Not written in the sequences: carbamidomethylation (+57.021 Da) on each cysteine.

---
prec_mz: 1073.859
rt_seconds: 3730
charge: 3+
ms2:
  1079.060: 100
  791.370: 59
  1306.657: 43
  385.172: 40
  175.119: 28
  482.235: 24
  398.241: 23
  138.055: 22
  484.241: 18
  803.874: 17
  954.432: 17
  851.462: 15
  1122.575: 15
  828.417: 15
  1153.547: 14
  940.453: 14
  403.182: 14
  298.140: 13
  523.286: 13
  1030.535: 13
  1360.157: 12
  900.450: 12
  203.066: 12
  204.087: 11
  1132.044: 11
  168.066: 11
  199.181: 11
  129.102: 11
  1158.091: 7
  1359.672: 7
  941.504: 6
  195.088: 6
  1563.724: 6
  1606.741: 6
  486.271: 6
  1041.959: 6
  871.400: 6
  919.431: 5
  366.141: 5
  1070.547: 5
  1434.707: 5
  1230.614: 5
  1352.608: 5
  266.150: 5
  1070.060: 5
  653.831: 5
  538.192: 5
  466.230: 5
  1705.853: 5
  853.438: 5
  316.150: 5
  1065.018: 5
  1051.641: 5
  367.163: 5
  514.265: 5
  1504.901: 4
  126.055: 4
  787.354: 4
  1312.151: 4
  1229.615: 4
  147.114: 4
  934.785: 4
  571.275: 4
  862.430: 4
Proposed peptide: DSLSVSSNDASPPASVASLQPHMIGAQSSPGPK
Probability correct: 0.90
Formula: C135H219N39O50S | Theoretical neutral mass: 3218.5514 Da | Matched intensity: 50% | Cleavages seen: 15 of 32 | Protein match: Triple functional domain protein (TRIO, O75962) | Location: 1735-1767 | Organism: Homo sapiens | Observed mass: 3218.555 Da | Order taken from the database: D1-S2, S6-D9, P13-V16, A17-L19, P21-M23, G25-S29, P30-P32
Ion assignments: 1079.060 y22++, 1306.657 y13, 385.172 b4-H2O, 398.241 y4, 484.241 b5-H2O, 1122.575 y23++, 828.417 y9, 403.182 b4, 298.140 b3-H2O, 523.286 internal PPASVA, 1030.535 y21++, 203.066 b2, 129.102 y1-H2O, 1158.091 y24++, 1359.672 y28++, 941.504 y10, 1070.547 y22-NH3++, 1434.707 y14, 266.150 internal PPA, 1070.060 y22-H2O++, 653.831 y13++, 853.438 y17++, 316.150 b3, 147.114 y1, 571.275 b6-H2O

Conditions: Sample source (organism): Homo sapiens. Enzyme used for proteolysis: trypsin. Fragmentation type: HCD.